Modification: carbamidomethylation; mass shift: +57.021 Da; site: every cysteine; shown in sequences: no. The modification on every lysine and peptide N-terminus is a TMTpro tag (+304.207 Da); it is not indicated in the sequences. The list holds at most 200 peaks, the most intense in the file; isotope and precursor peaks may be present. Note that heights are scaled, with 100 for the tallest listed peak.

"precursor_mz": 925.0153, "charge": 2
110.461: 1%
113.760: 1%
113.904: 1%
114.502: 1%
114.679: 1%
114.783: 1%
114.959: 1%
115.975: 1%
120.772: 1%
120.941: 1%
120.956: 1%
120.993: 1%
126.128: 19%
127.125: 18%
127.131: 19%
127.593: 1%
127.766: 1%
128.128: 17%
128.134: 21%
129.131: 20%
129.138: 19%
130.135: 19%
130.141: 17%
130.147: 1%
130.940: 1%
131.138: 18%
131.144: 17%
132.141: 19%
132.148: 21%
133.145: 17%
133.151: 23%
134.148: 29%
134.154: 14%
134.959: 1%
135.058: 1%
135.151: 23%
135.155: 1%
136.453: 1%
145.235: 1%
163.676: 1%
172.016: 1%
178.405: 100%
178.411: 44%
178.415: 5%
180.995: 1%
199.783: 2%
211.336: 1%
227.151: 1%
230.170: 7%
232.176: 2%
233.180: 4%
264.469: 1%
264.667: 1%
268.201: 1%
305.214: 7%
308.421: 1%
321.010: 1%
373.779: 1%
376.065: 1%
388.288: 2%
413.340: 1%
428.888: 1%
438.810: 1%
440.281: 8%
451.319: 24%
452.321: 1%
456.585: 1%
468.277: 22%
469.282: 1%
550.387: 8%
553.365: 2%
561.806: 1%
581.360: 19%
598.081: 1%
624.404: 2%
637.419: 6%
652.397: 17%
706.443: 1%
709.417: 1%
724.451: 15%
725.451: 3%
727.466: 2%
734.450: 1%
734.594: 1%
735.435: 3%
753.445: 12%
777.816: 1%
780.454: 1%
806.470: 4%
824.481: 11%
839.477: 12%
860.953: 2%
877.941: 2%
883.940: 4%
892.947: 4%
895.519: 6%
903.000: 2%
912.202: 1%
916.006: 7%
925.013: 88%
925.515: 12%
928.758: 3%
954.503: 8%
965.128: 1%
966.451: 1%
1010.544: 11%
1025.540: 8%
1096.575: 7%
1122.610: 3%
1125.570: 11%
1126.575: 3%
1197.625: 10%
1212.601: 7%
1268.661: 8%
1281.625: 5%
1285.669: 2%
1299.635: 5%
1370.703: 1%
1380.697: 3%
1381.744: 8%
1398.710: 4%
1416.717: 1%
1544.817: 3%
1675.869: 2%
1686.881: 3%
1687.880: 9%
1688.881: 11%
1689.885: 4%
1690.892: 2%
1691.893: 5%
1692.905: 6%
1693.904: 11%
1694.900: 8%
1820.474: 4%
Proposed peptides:
1. YLATAADDSSVK (99%)
PTMs: only the fixed ones
Calculated monoisotopic mass: 1848.0126 Da
Precursor mass error: +1.9 ppm
Explained intensity: 71%
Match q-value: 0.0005
Protein match: Pre-mRNA-processing factor 19 (PRPF19, Q9UMS4)
Protein's organism: Homo sapiens
Precursor neutral mass: 1848.016 Da
Termini: one end was not made by the enzyme
Order taken from the database: none
Matched peaks: 925.013 is parent++, 134.148 is reporter ion, 451.319 is y1, 135.151 is reporter ion, 133.151 is reporter ion, 468.277 is b1, 132.148 is reporter ion, 128.134 is reporter ion, 129.131 is reporter ion, 581.360 is b2, 126.128 is reporter ion, 130.135 is reporter ion, 132.141 is reporter ion, 129.138 is reporter ion, 127.131 is reporter ion, 131.138 is reporter ion, 127.125 is reporter ion, 131.144 is reporter ion, 128.128 is reporter ion, 133.145 is reporter ion, 130.141 is reporter ion, 652.397 is b3, 724.451 is y4, 134.154 is reporter ion, 925.515 is parent++ iso1, 839.477 is y5, 753.445 is b4, 1125.570 is b8, 1010.544 is b7, 824.481 is b5, 1197.625 is y9, 440.281 is a1, 1381.744 is y11, 954.503 is y6, 1268.661 is y10, 1025.540 is y7, 550.387 is y2, 305.214 is intact tag, 1212.601 is b9, 1096.575 is y8, 916.006 is parent-H2O++, 895.519 is b6, 637.419 is y3, 1299.635 is b10, 1281.625 is b10-H2O, 1398.710 is b11, 806.470 is b5-H2O, 1126.575 is b8 iso1, 725.451 is a4, 1380.697 is b11-H2O, 735.435 is b4-H2O, 553.365 is a2, 624.404 is a3, 706.443 is y4-H2O, 1370.703 is a11, 469.282 is b1 iso1, 452.321 is y1 iso1, 135.155 is reporter ion, 130.147 is reporter ion

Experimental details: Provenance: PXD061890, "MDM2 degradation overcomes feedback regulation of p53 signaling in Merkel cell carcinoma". Sample organism: Homo sapiens. The digesting enzyme was trypsin. Recorded with HCD fragmentation (instrument: Orbitrap Fusion Lumos).